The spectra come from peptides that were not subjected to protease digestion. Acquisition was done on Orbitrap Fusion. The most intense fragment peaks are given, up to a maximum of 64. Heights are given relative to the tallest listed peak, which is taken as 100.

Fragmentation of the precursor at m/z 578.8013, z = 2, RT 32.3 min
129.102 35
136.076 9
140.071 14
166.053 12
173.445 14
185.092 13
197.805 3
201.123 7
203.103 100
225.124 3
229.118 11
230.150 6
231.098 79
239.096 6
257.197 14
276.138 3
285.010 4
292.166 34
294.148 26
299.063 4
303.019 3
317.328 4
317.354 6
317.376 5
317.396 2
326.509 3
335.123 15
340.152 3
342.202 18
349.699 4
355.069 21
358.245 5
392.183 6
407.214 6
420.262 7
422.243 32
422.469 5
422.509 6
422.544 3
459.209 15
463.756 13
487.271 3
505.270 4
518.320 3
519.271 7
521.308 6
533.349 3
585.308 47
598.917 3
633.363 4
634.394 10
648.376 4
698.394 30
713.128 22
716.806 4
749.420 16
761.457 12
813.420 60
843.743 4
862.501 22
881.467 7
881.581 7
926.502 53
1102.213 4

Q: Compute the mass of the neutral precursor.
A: Take the m/z, subtract 1.00728, multiply what remains by 2, and you get 1155.588 Da.

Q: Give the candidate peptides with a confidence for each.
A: TELDLYKKM(+15.99)
Assignment confidence: confident, 99%

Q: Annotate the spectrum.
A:
203.103 → a2
231.098 → b2
813.420 → y6
926.502 → y7
585.308 → y4
292.166 → int(YK)
422.243 → y3
698.394 → y5
294.148 → y2
862.501 → y7-64
342.202 → int(LDL)
749.420 → y6-64
459.209 → b4
257.197 → int(KK)
463.756 → y7^2
166.053 → y1
229.118 → int(LD)
634.394 → y5-64
136.076 → imm(Y)
201.123 → int(LD-28)
420.262 → int(YKK)
519.271 → y8-18^2
407.214 → y6^2
521.308 → y4-64
230.150 → y2-64
392.183 → int(DLY)
358.245 → y3-64
349.699 → y5^2
505.270 → int(LDLY)
533.349 → int(LYKK)
487.271 → b8-18^2
276.138 → y2-18

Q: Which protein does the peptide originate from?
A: RNA-binding protein 26 (RBM26, Q5T8P6), residues 817 to 825.